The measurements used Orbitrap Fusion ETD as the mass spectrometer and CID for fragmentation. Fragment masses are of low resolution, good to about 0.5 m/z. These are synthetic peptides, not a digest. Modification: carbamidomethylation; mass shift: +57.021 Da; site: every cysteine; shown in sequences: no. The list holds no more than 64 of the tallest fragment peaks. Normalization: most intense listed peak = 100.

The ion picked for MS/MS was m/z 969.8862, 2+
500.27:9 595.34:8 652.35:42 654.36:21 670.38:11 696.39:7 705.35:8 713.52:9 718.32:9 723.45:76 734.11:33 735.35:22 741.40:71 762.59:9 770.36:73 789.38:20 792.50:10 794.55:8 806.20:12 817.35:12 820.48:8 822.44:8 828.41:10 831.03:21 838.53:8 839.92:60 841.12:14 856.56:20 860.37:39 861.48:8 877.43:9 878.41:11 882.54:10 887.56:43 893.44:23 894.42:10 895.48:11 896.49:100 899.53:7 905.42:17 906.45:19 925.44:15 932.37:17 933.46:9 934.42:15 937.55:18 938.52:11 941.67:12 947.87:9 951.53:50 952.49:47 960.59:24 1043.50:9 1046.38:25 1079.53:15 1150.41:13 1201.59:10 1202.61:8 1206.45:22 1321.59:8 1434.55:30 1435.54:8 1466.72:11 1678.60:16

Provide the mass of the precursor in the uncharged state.
Result 1937.758 Da; calc: (m/z − 1.00728) × 2.

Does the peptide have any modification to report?
None to report.

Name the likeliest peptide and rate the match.
1. HSYSQDAADACDIDEIE [secure, 99%]

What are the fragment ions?
b6 718.32 | b7 789.38 | b15^2 839.92 | b8 860.37 | b8 13C 861.48 | y7 893.44 | y7 13C 894.42 | b16^2 896.49 | b10 1046.38 | y9 1079.53 | y10 1150.41 | b11 1206.45 | b12 1321.59 | b13 1434.55 | b13 13C 1435.54 | b15 1678.60

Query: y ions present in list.
y7, y9 and y10.

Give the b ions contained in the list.
b6, b7, b8, b10, b11, b12, b13, b15 and b16.